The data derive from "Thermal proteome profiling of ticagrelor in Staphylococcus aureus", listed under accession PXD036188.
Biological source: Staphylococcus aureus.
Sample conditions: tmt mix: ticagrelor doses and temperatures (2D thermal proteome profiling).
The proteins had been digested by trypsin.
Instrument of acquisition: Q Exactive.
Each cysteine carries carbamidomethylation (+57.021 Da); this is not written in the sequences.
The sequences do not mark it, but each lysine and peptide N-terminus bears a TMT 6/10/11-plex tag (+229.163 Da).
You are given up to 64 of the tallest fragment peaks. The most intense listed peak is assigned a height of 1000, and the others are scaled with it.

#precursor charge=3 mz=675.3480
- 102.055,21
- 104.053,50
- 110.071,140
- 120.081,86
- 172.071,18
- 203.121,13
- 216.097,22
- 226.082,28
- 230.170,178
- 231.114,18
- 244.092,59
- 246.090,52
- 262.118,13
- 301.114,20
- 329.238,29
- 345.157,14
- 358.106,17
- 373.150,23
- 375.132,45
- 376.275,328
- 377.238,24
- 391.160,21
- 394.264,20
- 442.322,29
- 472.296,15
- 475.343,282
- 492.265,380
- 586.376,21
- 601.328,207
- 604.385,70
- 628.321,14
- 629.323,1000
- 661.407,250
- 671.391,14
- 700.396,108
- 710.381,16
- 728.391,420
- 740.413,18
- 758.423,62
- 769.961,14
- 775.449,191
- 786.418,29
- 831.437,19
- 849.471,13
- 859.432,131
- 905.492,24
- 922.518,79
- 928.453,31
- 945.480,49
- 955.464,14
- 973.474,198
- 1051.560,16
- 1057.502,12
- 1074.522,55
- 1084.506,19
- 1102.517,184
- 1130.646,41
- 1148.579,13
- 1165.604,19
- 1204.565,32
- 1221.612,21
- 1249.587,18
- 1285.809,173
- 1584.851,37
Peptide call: FDHVMNEFNGEVK
Assignment confidence: 99%
Modified residues: only the fixed ones; Calculated monoisotopic mass: 2023.0239 Da; Explained intensity: 90%; Cleavages seen: 12 of 12; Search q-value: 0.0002; Observed mass: 2023.022 Da
Peak annotations:
102.06: imm(E)
104.05: imm(M)
110.07: imm(H)
120.08: imm(F)
172.07: int(NG)
203.12: int(VM-CO)
216.10: int(NE-CO)
226.08: int(NE-H2O)
230.17: cleaved tag
231.11: int(VM)
244.09: int(NE)
246.09: int(MN)
262.12: int(FN)
301.11: int(NGE)
345.16: int(VMN)
373.15: int(NEF-H2O)
375.13: int(MNE)
376.28: y1
377.24: b1
391.16: int(NEF)
475.34: y2
492.27: b2
586.38: y3-H2O
601.33: a3
604.39: y3
629.32: b3
661.41: y4
700.40: a4
710.38: b4-H2O
728.39: b4
758.42: y5-NH3
775.45: y5
831.44: a5
859.43: b5
905.49: y6-NH3
922.52: y6
945.48: a6
955.46: b6-H2O
973.47: b6
1051.56: y7
1074.52: a7
1084.51: b7-H2O
1102.52: b7
1148.58: y8-NH3
1165.60: y8
1249.59: b8